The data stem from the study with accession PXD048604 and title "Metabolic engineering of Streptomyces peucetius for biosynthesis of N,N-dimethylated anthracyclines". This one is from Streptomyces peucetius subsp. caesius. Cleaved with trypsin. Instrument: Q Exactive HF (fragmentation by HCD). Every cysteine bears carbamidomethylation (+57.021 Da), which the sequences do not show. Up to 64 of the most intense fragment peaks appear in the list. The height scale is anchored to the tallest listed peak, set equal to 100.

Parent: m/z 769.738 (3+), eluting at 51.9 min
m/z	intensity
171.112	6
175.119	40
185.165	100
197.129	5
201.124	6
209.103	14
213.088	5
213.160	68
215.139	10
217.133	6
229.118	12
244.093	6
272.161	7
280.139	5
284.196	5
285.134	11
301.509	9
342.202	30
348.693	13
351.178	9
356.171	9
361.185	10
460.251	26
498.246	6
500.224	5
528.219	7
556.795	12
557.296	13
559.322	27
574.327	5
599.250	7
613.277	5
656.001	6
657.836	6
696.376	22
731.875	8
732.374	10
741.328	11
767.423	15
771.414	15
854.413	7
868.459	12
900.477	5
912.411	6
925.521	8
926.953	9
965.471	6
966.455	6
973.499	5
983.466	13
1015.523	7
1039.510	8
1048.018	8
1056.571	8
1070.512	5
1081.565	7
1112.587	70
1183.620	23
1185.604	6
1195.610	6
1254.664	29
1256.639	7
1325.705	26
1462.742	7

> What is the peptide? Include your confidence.
LVELGADFHAAAPFTAHVVADR (0.99)

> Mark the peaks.
185.17 → a2+
1112.59 → y10+
213.16 → b2+
175.12 → y1+
342.20 → b3+
1254.66 → y12+
559.32 → y5+
460.25 → y4+
1325.71 → y13+
1183.62 → y11+
696.38 → y6+
767.42 → y7+
209.10 → int. HA
348.69 → y6++
557.30 → y10++ isotope
556.80 → y10++
868.46 → y8+
229.12 → int. VE
285.13 → int. FH
732.37 → y14++ isotope
361.19 → y3+
926.95 → y18++
356.17 → int. FHA
351.18 → int. HAAA
1039.51 → y20-NH3++
1048.02 → y20++
731.88 → y14++
1015.52 → y9+
1462.74 → y14+
854.41 → y16-NH3++
1195.61 → b12+
656.00 → y19+++
201.12 → int. VE-CO
171.11 → int. LG
244.09 → int. GAD
280.14 → int. HAA